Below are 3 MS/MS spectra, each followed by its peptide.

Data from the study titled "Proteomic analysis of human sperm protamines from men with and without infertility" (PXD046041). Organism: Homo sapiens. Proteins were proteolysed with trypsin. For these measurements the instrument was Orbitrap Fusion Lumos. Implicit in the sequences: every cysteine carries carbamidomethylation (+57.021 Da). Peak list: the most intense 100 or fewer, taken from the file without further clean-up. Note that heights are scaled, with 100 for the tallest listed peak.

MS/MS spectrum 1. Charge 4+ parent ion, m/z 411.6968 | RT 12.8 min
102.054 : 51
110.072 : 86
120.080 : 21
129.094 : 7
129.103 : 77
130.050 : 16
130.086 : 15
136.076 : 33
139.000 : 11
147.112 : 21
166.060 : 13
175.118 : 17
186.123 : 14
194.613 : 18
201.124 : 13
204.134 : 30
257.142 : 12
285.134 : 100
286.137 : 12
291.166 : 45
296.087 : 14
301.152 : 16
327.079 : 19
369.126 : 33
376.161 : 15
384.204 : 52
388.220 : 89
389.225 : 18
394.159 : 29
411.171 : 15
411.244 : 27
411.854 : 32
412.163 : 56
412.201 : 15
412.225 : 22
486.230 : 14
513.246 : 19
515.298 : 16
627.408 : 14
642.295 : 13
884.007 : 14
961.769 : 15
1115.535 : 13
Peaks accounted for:
b2: 285.13
y4: 388.22
Imm-H: 110.07
y1-H2O: 129.10
b3: 384.20
Imm-E: 102.05
y3: 291.17
y2: 204.13
y1: 147.11
Imm-F: 120.08
b4: 513.25
y4²⁺: 194.61
y4+i: 389.23
y1-NH3: 130.09
y2-H2O: 186.12
b5: 642.30
b2+i: 286.14
a2: 257.14
Proposed peptides:
#1 FHVEEEGKGQDPSGK [very strong, 99%]
Elemental formula: C70H106N20O26
Bonds covered: 8 of 14
Protein's organism: Homo sapiens

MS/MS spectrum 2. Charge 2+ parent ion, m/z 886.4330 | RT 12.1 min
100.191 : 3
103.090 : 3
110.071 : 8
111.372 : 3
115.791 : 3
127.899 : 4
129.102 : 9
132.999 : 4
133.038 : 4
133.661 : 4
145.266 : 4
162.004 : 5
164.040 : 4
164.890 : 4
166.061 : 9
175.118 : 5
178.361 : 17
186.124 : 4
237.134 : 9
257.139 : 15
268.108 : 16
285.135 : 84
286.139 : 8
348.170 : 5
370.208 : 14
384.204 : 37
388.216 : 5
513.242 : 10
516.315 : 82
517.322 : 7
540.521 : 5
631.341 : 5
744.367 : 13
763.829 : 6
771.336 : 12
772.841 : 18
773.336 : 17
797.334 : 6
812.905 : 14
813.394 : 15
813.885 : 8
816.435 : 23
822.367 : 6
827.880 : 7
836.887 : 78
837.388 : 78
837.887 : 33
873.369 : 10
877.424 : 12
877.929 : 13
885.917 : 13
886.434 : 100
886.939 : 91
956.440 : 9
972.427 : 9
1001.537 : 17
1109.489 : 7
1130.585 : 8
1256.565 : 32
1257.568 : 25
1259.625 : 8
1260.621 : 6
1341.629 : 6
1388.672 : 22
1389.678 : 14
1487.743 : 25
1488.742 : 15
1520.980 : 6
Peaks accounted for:
precursor²⁺: 886.43
precursor²⁺+i: 886.94
b2: 285.14
y5: 516.32
b3: 384.20
b11: 1256.57
b11+i: 1257.57
y14: 1487.74
y8: 816.44
y13: 1388.67
y10: 1001.54
y14+i: 1488.74
b15²⁺: 813.39
a2: 257.14
internal PSGK: 370.21
y15²⁺: 812.91
y13+i: 1389.68
y14²⁺: 744.37
precursor-H2O²⁺+i: 877.93
b6: 771.34
precursor-H2O²⁺: 877.42
b4: 513.24
b8: 956.44
y1-H2O: 129.10
internal HV: 237.13
b2+i: 286.14
Imm-H: 110.07
y12: 1259.63
y11: 1130.59
y5+i: 517.32
y12+i: 1260.62
y6: 631.34
internal GK: 186.12
Proposed peptides:
#1 FHVEEEGKGQDPSGKK [very strong, 99%]
Elemental formula: C76H118N22O27
Bonds covered: 10 of 15
Protein's organism: Homo sapiens

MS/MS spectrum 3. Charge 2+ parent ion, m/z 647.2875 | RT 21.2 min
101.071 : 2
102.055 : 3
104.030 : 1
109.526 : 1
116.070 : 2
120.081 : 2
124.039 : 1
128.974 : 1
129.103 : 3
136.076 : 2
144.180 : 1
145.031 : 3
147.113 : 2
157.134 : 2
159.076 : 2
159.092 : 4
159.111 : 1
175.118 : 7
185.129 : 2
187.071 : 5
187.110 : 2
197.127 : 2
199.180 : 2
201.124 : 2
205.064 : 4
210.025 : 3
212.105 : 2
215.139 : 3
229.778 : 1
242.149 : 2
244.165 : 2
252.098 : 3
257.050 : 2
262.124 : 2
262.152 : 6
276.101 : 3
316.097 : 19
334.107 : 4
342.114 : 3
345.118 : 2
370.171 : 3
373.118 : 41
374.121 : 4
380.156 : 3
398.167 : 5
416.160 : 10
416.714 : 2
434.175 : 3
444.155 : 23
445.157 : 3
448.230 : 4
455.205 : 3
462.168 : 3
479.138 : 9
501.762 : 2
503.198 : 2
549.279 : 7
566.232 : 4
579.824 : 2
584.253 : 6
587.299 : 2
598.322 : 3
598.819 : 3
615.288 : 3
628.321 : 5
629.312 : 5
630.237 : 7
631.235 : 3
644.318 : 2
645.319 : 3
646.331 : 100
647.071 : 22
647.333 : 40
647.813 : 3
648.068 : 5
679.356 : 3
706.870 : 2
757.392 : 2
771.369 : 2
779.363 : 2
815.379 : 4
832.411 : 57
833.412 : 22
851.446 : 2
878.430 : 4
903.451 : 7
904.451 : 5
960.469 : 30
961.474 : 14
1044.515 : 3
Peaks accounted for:
y6: 832.41
b4-H2O: 373.12
y8: 960.47
b5-H2O: 444.16
y6+i: 833.41
b3-H2O: 316.10
y8+i: 961.47
y1: 175.12
y7: 903.45
b6-H2O: 630.24
y4: 549.28
y2: 262.15
b5-CH4SO: 398.17
b2: 187.07
y5-NH3: 629.31
y5-H2O: 628.32
y7+i: 904.45
b3: 334.11
y6-NH3: 815.38
internal GM(ox): 205.06
b4-H2O+i: 374.12
Imm-W: 159.09
y3: 448.23
b5: 462.17
internal M(ox)GA: 276.10
b5-H2O+i: 445.16
a1: 102.06
b6-H2O+i: 631.24
precursor-CH4SO²⁺: 615.29
y6²⁺: 416.71
a2: 159.08
Proposed peptides:
#1 EGM(ox)GAWPTWSR [very strong, 99%]
Elemental formula: C57H80N16O17S
Bonds covered: 8 of 10
Protein's organism: Homo sapiens